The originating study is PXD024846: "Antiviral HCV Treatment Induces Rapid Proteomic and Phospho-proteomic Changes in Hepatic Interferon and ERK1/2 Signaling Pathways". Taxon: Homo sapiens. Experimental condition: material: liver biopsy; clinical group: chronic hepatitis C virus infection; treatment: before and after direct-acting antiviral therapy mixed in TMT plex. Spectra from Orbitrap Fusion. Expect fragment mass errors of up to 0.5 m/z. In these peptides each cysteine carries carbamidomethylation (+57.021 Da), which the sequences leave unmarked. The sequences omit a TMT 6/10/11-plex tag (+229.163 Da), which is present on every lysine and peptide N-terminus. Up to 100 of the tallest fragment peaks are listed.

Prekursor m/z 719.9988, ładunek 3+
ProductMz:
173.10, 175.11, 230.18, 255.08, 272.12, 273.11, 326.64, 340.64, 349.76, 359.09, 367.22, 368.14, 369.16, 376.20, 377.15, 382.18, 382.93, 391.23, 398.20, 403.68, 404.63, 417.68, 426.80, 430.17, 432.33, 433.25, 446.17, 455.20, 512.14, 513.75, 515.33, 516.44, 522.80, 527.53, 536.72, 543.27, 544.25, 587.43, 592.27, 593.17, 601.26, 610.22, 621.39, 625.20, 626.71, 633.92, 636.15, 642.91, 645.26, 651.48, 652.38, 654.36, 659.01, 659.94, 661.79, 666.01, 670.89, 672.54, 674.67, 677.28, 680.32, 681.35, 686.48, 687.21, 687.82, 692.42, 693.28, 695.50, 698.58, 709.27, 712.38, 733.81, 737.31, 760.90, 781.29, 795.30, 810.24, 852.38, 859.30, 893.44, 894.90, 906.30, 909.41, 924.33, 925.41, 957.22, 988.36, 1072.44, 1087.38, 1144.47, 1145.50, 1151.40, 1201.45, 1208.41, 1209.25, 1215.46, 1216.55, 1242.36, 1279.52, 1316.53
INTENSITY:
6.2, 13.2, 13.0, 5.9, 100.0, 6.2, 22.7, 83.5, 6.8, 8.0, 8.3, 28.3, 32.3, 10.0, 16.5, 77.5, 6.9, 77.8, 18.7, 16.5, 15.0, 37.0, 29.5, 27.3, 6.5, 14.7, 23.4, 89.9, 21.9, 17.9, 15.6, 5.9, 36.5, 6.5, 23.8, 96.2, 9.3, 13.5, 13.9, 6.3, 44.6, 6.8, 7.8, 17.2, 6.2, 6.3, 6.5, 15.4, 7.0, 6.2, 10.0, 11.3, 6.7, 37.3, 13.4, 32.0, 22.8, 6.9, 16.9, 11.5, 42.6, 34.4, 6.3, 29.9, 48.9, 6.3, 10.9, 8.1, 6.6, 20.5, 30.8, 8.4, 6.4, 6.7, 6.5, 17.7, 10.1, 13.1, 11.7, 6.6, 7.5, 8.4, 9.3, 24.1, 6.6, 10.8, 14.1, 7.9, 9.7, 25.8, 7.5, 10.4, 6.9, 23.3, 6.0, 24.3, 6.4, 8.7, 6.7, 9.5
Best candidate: EALHTAGYEM[Oxidation]SLNGS[Phospho]PR (99%)
Modified residues: oxidation on M10 and phosphorylation on S15 | Elemental formula: C85[13C]4H142N24[15N]O33PS | Calculated monoisotopic mass: 2156.9765 Da | From protein: Actin-binding LIM protein 3 (ABLIM3, O94929) | Position in protein: 553-569 | Protein's organism: Homo sapiens | Measured neutral mass: 2156.975 Da | Order taken from the database: S11-L12, N13-S15
Interpreted peaks:
y1: 175.11
y2-NH3: 255.08
y2: 272.12
b4++: 340.64
b1: 359.09
b5++: 391.23
y4-H3PO4: 398.20
b6++: 426.80
b2: 430.17
b7++: 455.20
y5-H3PO4: 512.14
a3: 515.33
b8++: 536.72
b3: 543.27
b3 isotope: 544.25
b9-H2O++ or y5-H2O: 592.27
b9++: 601.26
y5: 610.22
y10++ or y6-H3PO4: 625.20
a4: 652.38
b10-H2O++: 666.01
b10++: 674.67
b4: 680.32
parent-H3PO4+++: 687.82
b11-H2O++: 709.27
y7-H3PO4: 712.38
b5: 781.29
y7: 810.24
b6: 852.38
y8-H3PO4: 859.30
b15-H3PO4++: 894.90
b7: 909.41
y8: 957.22
y9-H3PO4: 988.36
b8: 1072.44
y10-H3PO4: 1151.40
b9: 1201.45
y11-H3PO4: 1208.41
y11-H3PO4 isotope: 1209.25
y12-H3PO4: 1279.52